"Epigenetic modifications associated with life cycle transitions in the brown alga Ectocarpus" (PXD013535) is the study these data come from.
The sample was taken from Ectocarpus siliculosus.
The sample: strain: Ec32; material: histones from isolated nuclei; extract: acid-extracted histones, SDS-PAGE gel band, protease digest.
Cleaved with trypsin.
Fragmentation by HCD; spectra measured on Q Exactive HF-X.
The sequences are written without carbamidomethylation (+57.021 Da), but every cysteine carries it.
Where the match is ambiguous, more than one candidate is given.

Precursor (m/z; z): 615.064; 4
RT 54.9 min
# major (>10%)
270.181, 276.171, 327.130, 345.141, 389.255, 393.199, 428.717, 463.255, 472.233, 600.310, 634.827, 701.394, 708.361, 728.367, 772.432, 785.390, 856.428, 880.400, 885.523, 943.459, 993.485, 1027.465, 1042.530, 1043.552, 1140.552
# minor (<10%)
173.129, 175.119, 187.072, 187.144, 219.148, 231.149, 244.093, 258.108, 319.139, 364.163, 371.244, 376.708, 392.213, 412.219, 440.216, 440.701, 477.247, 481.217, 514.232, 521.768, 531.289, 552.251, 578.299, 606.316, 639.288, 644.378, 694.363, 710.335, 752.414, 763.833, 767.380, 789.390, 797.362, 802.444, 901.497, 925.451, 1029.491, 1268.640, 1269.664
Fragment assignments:
b2	276.17
int. GNF	319.14
int. PEH	364.16
b3-H2O	371.24
b6^2+	376.71
b3	389.26
y4	392.21
y9^2+	393.20
y10^2+	428.72
y5	463.26
y11^2+	472.23
int. LPEH	477.25
y12^2+	521.77
y23^4+	578.30
y6	600.31
b11^2+	634.83
b12^2+	708.36
y8	728.37
b6	752.41
y9-H2O	767.38
y9	785.39
y10	856.43
y11-H2O	925.45
y11	943.46
y12	1042.53
b11	1268.64
Peptide: FKLPEHLTMGNFVSAGGAHASGTK (confidence 99%)
Elemental formula: C109H169N31O32S; Bond coverage: 13 of 23; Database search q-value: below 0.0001; Source protein: Glycolate Oxidase (GOX, D8LDI6); Precursor neutral mass: 2456.227 Da
Further peaks fit a co-eluting peptide: DAGTIAGLQVER [z=2] - y1 175.12, b2 187.07, b3 244.09, b4 345.14, y4 531.29, y6 701.39, y7 772.43